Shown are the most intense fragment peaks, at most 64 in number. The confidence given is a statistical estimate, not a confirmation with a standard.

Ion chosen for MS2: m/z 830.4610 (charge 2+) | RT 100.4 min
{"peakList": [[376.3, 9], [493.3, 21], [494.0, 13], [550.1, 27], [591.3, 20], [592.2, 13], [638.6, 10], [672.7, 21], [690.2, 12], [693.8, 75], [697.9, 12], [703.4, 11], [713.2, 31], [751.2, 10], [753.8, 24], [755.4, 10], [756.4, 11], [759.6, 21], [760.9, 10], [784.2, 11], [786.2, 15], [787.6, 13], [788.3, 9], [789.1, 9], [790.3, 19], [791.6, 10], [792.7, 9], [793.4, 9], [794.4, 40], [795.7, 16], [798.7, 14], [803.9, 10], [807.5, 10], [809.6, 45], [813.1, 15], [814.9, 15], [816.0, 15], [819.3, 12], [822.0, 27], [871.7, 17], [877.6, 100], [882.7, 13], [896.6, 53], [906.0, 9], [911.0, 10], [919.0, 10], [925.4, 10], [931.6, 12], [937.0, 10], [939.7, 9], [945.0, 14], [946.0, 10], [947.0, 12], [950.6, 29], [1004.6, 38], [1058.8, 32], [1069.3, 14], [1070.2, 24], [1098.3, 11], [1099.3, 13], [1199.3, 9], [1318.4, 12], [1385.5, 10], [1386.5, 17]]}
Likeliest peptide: (tmt)-LLQEQLDEISSR (50%); (tmt)-PPGPHASPVPYRR (5%)
Neutral mass: 1658.907 Da
Explained peaks under the best match:
591.3 y5
713.2 b4
819.3 y7

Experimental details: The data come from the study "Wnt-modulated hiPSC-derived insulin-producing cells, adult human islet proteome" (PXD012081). Organism: Homo sapiens. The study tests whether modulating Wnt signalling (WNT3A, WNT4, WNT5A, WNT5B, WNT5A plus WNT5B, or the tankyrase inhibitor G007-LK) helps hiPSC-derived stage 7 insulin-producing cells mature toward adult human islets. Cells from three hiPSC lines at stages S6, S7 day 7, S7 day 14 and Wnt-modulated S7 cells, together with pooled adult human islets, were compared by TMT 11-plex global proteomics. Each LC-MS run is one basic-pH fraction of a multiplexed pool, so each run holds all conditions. Sample details: run type: fraction series; material: hiPSC-derived pancreatic endocrine cells and adult pancreatic islets (mixed in TMT pool); extract: basic pH reversed-phase peptide fraction. Proteins were cut into peptides with trypsin. Fragment spectra were generated by CID and measured on Orbitrap Fusion. Expect fragment mass errors of up to 0.5 m/z.